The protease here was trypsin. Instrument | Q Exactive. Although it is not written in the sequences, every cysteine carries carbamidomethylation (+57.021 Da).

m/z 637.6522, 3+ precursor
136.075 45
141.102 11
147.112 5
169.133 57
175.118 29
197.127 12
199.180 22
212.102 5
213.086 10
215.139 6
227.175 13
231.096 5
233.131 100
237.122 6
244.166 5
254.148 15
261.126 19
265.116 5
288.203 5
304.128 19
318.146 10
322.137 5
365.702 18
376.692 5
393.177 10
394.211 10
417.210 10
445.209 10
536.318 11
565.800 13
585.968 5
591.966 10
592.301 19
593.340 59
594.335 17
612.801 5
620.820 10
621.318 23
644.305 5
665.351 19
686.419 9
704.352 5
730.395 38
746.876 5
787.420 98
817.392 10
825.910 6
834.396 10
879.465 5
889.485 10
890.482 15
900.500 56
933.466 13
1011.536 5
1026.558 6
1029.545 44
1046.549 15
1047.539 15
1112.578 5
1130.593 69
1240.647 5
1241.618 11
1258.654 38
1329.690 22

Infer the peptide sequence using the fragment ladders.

The precursor has m/z 637.6522 and charge 3+, which gives a neutral mass of 1909.935 Da.

y-ion ladder, read starting at the C-terminus, from H2O plus a proton (19.018):
y1 175.118: +156.100 = R
y2 288.203: +113.085 = L/I
y4 536.318: +248.115 = tentatively F + T, order unknown
y5 593.340: +57.022 = G
y6 730.395: +137.055 = H
y7 787.420: +57.025 = G
y8 900.500: +113.080 = L/I
y9 1029.545: +129.045 = E
y10 1130.593: +101.048 = T
y11 1258.654: +128.061 = Q
y12 1329.690: +71.036 = A
Difference between MH+ and the last y ion: 581.25 = a stretch of undetermined residues

b series | from N-terminus | start H+ (1.007):
b2 261.126: +260.119 = tentatively L/I + M(+15.99), or P + Y, order unknown
b3 318.146: +57.020 = G

Across the two ladders, b 318.146 to the complement of y 1329.690: 264.11 = tentatively T + Y, order unknown

These singly charged ions give only part of the sequence: [260.119]G[264.11]AQTELGHG[248.115]LR. L is written for L/I.

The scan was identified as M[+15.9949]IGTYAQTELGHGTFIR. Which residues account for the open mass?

M[+15.9949]I weighs 260.119, for the gap of 260.119.
TY weighs 264.111, for the gap of 264.11.
TF weighs 248.116, for the gap of 248.115.
Peptide mass: 1909.936 Da (calculated).

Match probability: 0.99
Fragment matches: 136.075 -> immonium Y, 175.118 -> y1, 197.127 -> b2-CH4SO, 213.086 -> internal TE-H2O, 231.096 -> internal TE, 233.131 -> a2, 237.122 -> internal TY-CO, 254.148 -> b3-CH4SO, 261.126 -> b2, 265.116 -> internal TY, 288.203 -> y2, 304.128 -> internal GTY-H2O, 318.146 -> b3, 322.137 -> internal GTY, 365.702 -> y6++, 393.177 -> internal GTYA, 394.211 -> y7++, 536.318 -> y4, 565.800 -> y10++, 593.340 -> y5, 620.820 -> y11-H2O++, 621.318 -> y11-NH3++, 665.351 -> y12++, 730.395 -> y6, 746.876 -> y13++, 787.420 -> y7, 825.910 -> y15++, 900.500 -> y8, 1011.536 -> y9-H2O, 1029.545 -> y9, 1112.578 -> y10-H2O, 1130.593 -> y10, 1240.647 -> y11-H2O, 1241.618 -> y11-NH3, 1258.654 -> y11, 1329.690 -> y12